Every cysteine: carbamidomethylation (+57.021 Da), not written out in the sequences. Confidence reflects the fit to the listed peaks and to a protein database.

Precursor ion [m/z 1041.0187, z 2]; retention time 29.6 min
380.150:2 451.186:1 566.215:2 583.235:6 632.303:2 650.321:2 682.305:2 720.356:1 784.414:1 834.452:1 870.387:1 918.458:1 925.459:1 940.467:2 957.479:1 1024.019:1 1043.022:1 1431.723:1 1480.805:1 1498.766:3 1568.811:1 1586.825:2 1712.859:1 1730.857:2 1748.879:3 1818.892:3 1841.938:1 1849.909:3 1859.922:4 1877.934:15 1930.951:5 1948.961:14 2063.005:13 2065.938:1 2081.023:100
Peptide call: VYGAGTTPLHLTSTVSYEAN (prob. 90%)
Modifications: none
Monoisotopic mass: 2080.0113 Da
Precursor error: +5.5 ppm
Intensity explained: 83%
Bond coverage: 8 of 19
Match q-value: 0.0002
Precursor neutral mass: 2080.023 Da
Specificity: one end was not made by the enzyme
Order taken from the database: V1-Y2, G3-T7, P8-T12, S13-T14, S16-Y17
Identified fragments:
internal-SYEA	451.186
y5-NH3	566.215
y5	583.235
b7-H2O	632.303
b7	650.321
y6	682.305
b16-H2O++	784.414
y8	870.387
y13	1431.723
b15-H2O	1480.805
b15	1498.766
b17-H2O	1730.857
b17	1748.879
y18	1818.892
b18-H2O	1859.922
b18	1877.934
b19-H2O	1930.951
b19	1948.961
precursor	2081.023

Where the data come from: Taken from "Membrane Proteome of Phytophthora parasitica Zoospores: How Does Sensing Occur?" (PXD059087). Taxon: Phytophthora nicotianae. The sample: material: zoospore cell body membrane fraction; time: zoospore stage; medium: V8 liquid medium, then 2% water agar for 7 days, zoospores released in water; extract: membrane-enriched (Mem-PER), SDS-PAGE gel band in-gel tryptic digest. Protease used: trypsin. Instrument used: timsTOF Pro.